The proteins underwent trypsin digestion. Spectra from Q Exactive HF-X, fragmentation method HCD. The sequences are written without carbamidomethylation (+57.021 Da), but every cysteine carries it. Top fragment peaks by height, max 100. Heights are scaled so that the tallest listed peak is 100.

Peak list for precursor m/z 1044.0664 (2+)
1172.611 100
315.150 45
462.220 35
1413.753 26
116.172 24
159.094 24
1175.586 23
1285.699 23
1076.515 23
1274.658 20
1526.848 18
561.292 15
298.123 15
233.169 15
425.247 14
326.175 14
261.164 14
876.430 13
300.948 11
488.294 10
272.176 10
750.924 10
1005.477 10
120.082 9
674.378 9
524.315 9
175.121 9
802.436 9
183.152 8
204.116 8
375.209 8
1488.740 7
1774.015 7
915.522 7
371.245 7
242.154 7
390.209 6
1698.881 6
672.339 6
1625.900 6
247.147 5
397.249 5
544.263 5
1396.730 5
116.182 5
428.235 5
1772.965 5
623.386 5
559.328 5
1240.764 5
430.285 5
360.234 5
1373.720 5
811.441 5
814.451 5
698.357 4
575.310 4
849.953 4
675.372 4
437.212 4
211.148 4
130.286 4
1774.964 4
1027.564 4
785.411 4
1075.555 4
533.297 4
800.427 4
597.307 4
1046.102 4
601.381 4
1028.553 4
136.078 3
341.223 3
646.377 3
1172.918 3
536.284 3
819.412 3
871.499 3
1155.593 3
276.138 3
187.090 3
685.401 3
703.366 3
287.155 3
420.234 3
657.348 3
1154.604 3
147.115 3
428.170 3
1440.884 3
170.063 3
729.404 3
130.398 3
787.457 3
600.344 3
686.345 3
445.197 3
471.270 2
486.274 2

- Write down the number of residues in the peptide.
  Length: 17 residues.

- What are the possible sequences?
  1) WQFVIQIPTYLTGTTYR: 99%

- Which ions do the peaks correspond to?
    120.082 immonium F
  136.078 immonium Y
  159.094 immonium W
  175.121 y1+
  183.152 internal-IP-CO
  211.148 internal-IP
  242.154 internal-IQ
  247.147 internal-FV
  276.138 internal-QF
  287.155 a2+
  298.123 b2-NH3+
  315.150 b2+
  341.223 internal-VIQ
  360.234 internal-FVI
  375.209 internal-QFV
  445.197 b3-NH3+
  462.220 b3+
  488.294 internal-QFVI
  533.297 a4+
  544.263 b4-NH3+
  561.292 b4+
  597.307 y5+
  646.377 a5+
  657.348 b5-NH3+
  674.378 b5+
  698.357 y6+
  785.411 b6-NH3+
  802.436 b6+
  811.441 y7+
  915.522 b7+
  1075.555 y9+
  1154.604 y10-H2O+
  1155.593 y10-NH3+
  1172.611 y10+
  1285.699 y11+
  1396.730 y12-NH3+
  1413.753 y12+
  1526.848 y13+
  1625.900 y14+
  1772.965 y15+